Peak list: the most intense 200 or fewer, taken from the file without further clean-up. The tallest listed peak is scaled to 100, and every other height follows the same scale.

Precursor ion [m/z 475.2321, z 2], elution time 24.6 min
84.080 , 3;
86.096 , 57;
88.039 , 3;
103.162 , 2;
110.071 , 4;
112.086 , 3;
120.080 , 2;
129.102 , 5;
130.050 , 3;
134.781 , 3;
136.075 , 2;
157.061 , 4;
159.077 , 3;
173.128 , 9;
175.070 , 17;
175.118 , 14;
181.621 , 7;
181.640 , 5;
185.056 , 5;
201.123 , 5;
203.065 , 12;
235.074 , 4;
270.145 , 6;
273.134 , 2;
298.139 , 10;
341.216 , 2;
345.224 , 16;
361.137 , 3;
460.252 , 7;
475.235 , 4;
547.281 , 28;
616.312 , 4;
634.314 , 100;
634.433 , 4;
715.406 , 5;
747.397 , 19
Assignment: DSLSSDAVR
Certainty: 99%
Molecular formula: C37H64N12O17
Theoretical neutral mass: 948.4512 Da
Residues whose order the peaks leave open: D1-S2, A7-V8
Explained peaks: 175.118 y1 | 345.224 y3 | 460.252 y4 | 547.281 y5 | 634.314 y6 | 747.397 y7 | 203.065 b2 | 185.056 b2-H2O | 298.139 b3-H2O | 88.039 a1 | 175.070 a2 | 475.235 precursor++ | 173.128 internal SL-CO | 201.123 internal SL | 361.137 internal SSDA | 86.096 Imm-L/I | 112.086 Imm-R-NH3

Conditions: Taxon: Arabidopsis thaliana. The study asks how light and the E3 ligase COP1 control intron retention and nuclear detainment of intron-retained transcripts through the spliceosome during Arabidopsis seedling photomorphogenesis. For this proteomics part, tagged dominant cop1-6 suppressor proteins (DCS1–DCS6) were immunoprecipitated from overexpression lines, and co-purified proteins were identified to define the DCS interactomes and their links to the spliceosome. The sample: genotype: DCS2 overexpression (YFP tag); treatment: immunoprecipitation bait DCS2 (YFP tag). Digestion of the proteins employed trypsin. Data were collected with HCD fragmentation on Orbitrap Fusion.